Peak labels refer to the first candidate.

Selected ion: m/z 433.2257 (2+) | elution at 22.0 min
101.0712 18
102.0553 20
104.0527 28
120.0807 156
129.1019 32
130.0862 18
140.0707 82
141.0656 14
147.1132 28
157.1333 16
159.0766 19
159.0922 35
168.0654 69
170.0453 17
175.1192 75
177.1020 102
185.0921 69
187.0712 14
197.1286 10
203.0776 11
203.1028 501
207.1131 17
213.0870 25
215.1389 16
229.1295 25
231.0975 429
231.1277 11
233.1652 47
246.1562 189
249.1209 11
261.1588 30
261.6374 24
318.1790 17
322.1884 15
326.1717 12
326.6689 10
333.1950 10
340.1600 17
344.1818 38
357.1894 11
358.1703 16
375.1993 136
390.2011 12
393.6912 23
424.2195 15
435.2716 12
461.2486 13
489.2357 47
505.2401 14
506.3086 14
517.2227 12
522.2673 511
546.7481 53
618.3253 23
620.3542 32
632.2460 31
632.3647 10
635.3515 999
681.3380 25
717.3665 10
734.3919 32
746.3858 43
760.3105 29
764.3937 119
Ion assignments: y1 (147.1132), y2 (261.1588), y3 (375.1993), y4 (522.2673), y4^2 (261.6374), y6 (764.3937), b2 (215.1389), b3 (344.1818), y1-18 (129.1019), y1-17 (130.0862), y3-18 (357.1894), y3-17 (358.1703), y4-17 (505.2401), y6-18 (746.3858), b2-18 (197.1286), b3-18 (326.1717), p-18^2 (424.2195), int(LEF) (390.2011), immonium E (102.0553), immonium F (120.0807)
Top hit: TLEFNNK, probability 0.99
Mods: none
Calculated mass: 864.4341 Da
Mass error: +3.1 ppm
Bond coverage: 6 of 6
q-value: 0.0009
Organism: Cellulophaga lytica
Residues whose order the peaks leave open: none
Likely interfering peptide: MNNAIFR, 2+, precursor 433.22. Ions: y1 (175.1192), y2 (322.1884), y3 (435.2716), y4 (506.3086), y5 (620.3542), y6 (734.3919)

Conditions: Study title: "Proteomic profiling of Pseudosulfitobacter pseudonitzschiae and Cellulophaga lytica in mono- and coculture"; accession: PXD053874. Organisms in this study: Cellulophaga lytica and Pseudosulfitobacter pseudonitzschiae. The study examines how coculture on agar affects the proteomes of the marine bacteria Pseudosulfitobacter pseudonitzschiae SW and Cellulophaga lytica PlyA2, which interact through microbial hitchhiking. Monocultures of each strain and cocultures were grown on rich marine agar, with four biological replicate plates per condition, and analysed by label-free shotgun proteomics. Recorded for this sample: material: cells from agar colonies; medium: RMAR agar (1.2% agar). Digestion of the proteins employed trypsin. The measurements used Orbitrap Exploris 480 as the mass spectrometer and HCD for fragmentation.